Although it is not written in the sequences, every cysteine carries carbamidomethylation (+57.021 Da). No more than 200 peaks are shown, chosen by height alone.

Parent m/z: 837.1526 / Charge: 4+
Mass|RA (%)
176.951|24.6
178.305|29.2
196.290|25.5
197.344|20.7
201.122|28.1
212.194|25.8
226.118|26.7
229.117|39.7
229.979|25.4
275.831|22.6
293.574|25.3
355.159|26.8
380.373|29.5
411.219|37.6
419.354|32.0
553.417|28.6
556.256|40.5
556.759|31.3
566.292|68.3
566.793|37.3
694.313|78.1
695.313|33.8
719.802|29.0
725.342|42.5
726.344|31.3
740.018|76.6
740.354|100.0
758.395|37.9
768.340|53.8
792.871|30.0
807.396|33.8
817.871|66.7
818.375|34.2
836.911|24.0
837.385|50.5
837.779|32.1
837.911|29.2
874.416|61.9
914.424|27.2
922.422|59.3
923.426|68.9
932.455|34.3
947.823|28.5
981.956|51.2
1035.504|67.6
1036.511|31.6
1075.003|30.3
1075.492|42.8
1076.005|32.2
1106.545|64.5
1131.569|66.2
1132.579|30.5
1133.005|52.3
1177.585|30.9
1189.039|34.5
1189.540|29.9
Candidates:
1. VETVYTYLLDGESQLVCEDPPHELPQEGK, probability 90%
Precursor error: +1.6 ppm
Explained intensity: 31%
Bonds covered: 8 of 28
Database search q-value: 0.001
Protein: cGMP-dependent 3',5'-cyclic phosphodiesterase (PDE2A, O00408)
Residues: 78-106
Protein's organism: Homo sapiens
Measured neutral mass: 3344.581 Da
Order taken from the database: V1-E2, T3-L8, L9-D10, G11-E12, S13-Q14, C17-D19, P20-K29
Ion assignments: a2 201.122; b2 229.117; internal PQE 355.159; b4-H2O 411.219; y10++ 566.292; y10++ isotope 566.793; y13++ 768.340; y14++ 817.871; y14++ isotope 818.375; y15++ 874.416; y17++ 981.956; y19++ 1075.003; y10 1131.569; y10 isotope 1132.579; y21++ 1189.039; y21++ isotope 1189.540

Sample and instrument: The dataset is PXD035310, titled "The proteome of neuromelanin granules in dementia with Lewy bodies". The sample derives from Homo sapiens. For digestion, trypsin was used. Tandem mass spectra were obtained on Orbitrap Fusion Lumos by means of HCD fragmentation.